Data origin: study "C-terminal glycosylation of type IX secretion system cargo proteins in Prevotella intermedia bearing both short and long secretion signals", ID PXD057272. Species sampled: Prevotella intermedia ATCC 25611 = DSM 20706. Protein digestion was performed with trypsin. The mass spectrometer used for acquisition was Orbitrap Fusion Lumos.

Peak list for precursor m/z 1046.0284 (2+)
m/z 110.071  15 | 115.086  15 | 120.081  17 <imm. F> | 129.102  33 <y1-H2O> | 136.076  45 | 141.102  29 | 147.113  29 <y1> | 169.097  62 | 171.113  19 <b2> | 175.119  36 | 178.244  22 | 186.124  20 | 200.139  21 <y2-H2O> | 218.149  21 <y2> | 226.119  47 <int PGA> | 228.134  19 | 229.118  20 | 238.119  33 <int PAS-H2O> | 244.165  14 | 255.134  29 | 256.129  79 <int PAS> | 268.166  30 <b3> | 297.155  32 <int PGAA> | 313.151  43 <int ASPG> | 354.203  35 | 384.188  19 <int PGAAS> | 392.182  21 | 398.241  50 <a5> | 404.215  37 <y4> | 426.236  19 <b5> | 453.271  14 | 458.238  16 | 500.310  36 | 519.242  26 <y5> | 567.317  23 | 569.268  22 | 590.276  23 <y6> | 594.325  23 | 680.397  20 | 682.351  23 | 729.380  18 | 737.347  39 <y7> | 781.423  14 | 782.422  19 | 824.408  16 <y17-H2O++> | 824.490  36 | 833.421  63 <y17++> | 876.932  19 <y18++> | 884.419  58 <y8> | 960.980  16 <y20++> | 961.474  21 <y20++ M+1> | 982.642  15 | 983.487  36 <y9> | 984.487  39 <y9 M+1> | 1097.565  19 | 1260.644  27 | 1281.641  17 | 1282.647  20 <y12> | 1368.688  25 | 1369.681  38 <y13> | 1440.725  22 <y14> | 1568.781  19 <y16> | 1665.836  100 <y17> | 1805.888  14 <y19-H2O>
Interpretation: GLPASPGAASGQ[Deamidated]IVFFADDAAK
ID confidence: moderate, 70%